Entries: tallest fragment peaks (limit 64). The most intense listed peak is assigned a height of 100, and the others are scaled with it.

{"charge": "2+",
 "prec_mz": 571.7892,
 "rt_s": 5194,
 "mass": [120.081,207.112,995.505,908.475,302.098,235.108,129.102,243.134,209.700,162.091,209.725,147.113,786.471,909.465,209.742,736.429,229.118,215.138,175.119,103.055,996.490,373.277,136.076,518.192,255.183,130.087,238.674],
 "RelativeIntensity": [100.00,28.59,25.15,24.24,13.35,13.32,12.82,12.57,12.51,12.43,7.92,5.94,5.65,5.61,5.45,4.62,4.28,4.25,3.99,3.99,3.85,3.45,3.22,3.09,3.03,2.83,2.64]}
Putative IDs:
1) FSGDFTDIIK - very high, 99%
Mods: none
Theoretical neutral mass: 1141.5655 Da
Error: -1.5 ppm
Explained intensity: 67%
Backbone bonds with an ion: 4 of 9
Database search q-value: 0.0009
From protein: RNA methyltransferase (BSQ49_07175, A0A3S6QPT3)
Protein positions: 38-47
Assignments: 120.08 [Imm-F], 129.10 [y1-H2O], 130.09 [y1-NH3], 147.11 [y1], 207.11 [a2], 229.12 [int DI], 235.11 [b2], 736.43 [y6], 908.48 [y8], 995.51 [y9]

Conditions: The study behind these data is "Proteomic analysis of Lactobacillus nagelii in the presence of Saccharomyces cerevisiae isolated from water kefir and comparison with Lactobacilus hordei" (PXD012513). Cultures TCA-precipitated, acetone washed, urea lysis with glass-bead disruption, DTT reduction, chloroacetamide alkylation, trypsin digestion, C18 desalting; nanoLC C18 120 min gradient on Q Exactive HF, data-dependent HCD, label-free. Digestion was done with trypsin. These are HCD spectra acquired on Q Exactive HF.